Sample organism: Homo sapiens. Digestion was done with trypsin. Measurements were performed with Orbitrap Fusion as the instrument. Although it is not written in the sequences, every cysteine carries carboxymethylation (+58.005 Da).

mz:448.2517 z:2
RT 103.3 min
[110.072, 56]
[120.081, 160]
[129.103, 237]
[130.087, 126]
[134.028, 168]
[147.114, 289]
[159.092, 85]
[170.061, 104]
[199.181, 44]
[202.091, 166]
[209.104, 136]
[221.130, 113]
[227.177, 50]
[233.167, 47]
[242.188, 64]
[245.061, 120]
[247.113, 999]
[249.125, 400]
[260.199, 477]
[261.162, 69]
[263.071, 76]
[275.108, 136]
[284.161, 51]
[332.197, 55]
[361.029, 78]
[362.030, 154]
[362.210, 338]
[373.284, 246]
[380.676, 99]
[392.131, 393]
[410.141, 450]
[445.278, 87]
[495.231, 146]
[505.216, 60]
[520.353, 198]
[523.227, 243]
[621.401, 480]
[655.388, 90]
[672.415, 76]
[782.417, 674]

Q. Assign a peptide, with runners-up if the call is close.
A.
#1 LCTFILK [confident]

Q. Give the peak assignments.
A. 120.081 (imm. F); 129.103 (y_1-H2O); 130.087 (y_1-NH3); 147.114 (y_1); 199.181 (int. IL-CO); 221.130 (int. TF-CO); 227.177 (int. IL); 233.167 (int. FI-CO); 242.188 (y_2-H2O); 245.061 (int. CT-H2O); 247.113 (a_2); 249.125 (int. TF); 260.199 (y_2); 261.162 (int. FI); 263.071 (int. CT); 275.108 (b_2); 362.210 (int. TFI); 373.284 (y_3); 392.131 (int. CTF-H2O); 410.141 (int. CTF); 495.231 (a_4); 505.216 (b_4-H2O); 520.353 (y_4); 523.227 (b_4); 621.401 (y_5); 782.417 (y_6)

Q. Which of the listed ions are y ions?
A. y1, y2, y3, y4, y5 and y6.

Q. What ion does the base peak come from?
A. That peak, m/z 247.113, is a_2: the first 2 residues (LC), charge 1+, minus CO.

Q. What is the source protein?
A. Eukaryotic translation initiation factor 5 (EIF5, P55010), residues 137 to 143.

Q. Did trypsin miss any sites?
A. Count: 0.